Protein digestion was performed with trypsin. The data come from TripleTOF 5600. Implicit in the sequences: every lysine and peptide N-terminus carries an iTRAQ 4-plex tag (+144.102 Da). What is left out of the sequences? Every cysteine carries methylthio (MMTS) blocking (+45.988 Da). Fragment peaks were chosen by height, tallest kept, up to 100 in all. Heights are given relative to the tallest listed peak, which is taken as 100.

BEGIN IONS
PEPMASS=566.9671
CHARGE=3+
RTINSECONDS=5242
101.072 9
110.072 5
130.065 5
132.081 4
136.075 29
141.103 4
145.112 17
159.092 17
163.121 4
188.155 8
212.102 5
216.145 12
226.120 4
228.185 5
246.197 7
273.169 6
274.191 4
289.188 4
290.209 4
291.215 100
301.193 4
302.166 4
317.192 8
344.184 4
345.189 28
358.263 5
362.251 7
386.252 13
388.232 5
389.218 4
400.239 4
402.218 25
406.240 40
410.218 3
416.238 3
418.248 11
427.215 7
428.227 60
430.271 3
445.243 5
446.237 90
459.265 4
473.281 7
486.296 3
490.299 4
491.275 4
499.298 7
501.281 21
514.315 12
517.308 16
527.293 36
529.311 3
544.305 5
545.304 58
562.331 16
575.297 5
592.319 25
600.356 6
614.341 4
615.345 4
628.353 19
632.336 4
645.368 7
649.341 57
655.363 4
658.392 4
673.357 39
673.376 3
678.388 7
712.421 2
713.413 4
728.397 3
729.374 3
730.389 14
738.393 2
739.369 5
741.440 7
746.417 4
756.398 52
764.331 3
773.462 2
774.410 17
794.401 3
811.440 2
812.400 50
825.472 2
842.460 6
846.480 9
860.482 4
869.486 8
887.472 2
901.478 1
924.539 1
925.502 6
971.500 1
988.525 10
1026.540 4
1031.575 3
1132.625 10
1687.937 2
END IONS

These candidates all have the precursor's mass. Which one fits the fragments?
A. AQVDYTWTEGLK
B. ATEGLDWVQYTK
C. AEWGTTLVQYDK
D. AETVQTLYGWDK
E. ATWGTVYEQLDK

Best fit: D
A count of matched b and y ions gives 2 for A, 4 for B, 4 for C, 13 for D and 4 for E.

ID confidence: 0.99
Annotation:
mz,ion
101.072,imm(Q)
136.075,imm(Y)
159.092,imm(W)
216.145,b_1
274.191,y_1-NH3
291.215,y_1
317.192,a_2
345.189,b_2
388.232,y_2-H2O
389.218,y_2-NH3
406.240,y_2
418.248,a_3
428.227,b_3-H2O
446.237,b_3
517.308,a_4
527.293,b_4-H2O
545.304,b_4
575.297,y_3-NH3
592.319,y_3
645.368,a_5
649.341,y_4
655.363,b_5-H2O
673.357,b_5
746.417,a_6
756.398,b_6-H2O
774.410,b_6
794.401,y_5-H2O
812.400,y_5
869.486,b_7-H2O
925.502,y_6
1026.540,y_7